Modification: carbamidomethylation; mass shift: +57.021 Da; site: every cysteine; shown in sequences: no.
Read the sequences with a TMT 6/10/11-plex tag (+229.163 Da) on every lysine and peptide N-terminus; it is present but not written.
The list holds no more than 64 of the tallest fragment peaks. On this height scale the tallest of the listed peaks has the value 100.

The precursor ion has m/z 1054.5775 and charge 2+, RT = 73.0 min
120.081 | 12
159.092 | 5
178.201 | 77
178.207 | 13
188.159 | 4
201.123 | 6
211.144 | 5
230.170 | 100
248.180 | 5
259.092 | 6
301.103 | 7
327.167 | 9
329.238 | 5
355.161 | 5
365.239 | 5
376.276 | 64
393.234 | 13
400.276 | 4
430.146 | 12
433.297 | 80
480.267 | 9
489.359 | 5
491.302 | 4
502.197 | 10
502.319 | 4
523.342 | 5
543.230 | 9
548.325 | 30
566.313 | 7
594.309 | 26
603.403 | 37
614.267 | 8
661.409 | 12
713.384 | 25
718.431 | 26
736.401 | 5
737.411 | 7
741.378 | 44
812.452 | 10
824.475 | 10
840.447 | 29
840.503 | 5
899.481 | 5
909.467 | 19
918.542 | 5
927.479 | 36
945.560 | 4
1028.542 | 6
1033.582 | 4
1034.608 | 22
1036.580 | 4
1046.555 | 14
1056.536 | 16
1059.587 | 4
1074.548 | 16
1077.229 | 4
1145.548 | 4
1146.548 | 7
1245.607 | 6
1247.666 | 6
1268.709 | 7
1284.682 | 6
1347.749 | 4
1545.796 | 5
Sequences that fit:
- YSNFVSFPLYLN[+0.9840]GK: 99%
Modified residues: deamidation on N12
Monoisotopic mass: 2107.1396 Da
Matched intensity: 64%
Bonds covered: 12 of 13
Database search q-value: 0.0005
Neutral mass: 2107.140 Da
Peak annotations: 120.081 is imm(F), 211.144 is internal PL, 230.170 is intact tag, 365.239 is a1, 376.276 is y1, 393.234 is b1, 433.297 is y2, 480.267 is b2, 548.325 is y3, 566.313 is a3, 594.309 is b3, 661.409 is y4, 713.384 is a4, 741.378 is b4, 812.452 is a5, 824.475 is y5, 840.447 is b5, 899.481 is a6, 909.467 is b6-18, 927.479 is b6, 1034.608 is y7, 1046.555 is a7, 1056.536 is b7-18, 1074.548 is b7, 1268.709 is y9, 1284.682 is b9

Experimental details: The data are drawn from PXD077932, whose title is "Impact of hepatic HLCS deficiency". Organism: Mus musculus. Conditions of this sample: run type: fraction series; material: liver; genotype: Hlcs floxed; time: 24 h fasted; tmt mix: eGFP-injected control and iCre-injected Hlcs liver knockout; fraction: 12. The digest was prepared with trypsin. Instrument: Orbitrap Fusion Lumos, HCD.